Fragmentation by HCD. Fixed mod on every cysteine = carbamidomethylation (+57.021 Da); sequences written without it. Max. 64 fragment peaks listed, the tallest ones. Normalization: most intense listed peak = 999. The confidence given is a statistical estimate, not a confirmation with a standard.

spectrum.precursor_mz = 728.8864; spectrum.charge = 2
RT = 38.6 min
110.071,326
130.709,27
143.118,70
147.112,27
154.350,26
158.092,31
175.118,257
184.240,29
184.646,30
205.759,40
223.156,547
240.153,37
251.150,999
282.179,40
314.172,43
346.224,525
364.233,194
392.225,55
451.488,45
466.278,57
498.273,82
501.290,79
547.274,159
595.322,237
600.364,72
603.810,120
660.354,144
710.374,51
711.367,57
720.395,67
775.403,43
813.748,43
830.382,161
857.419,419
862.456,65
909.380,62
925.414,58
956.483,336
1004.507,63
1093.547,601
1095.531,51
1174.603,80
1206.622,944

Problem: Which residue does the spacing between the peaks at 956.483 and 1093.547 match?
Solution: That is a gap of 137.064, so it matches histidine (H) (residue mass 137.059).

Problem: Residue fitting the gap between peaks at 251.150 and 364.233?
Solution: gap=113.083; residue=leucine or isoleucine (L/I); residue mass=113.084

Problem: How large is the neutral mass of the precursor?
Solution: Take the m/z, subtract 1.00728, multiply what remains by 2, and you get 1455.758 Da.

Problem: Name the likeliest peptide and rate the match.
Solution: HLLHVFDEYKR
Confidence: high

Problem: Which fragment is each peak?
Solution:
110.07 Imm-H
158.09 y1-NH3
175.12 y1
223.16 a2
251.15 b2
346.22 b3-H2O
364.23 b3
466.28 y3
501.29 b4
547.27 y8++
595.32 y4
600.36 b5
603.81 y9++
660.35 y10++
857.42 y6
862.46 b7
956.48 y7
1093.55 y8
1206.62 y9

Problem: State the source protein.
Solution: Annexin A4 (ANXA4, P09525), residues 204 to 214.

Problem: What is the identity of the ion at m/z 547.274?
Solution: For m/z 547.274, the assignment is y8++: the last 8 residues (HVFDEYKR), charge 2+.

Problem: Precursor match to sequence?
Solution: Theory gives m/z 728.8884; the error is then -2.8 ppm.

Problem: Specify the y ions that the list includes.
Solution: y1, y3, y4, y6, y7, y8, y9 and y10.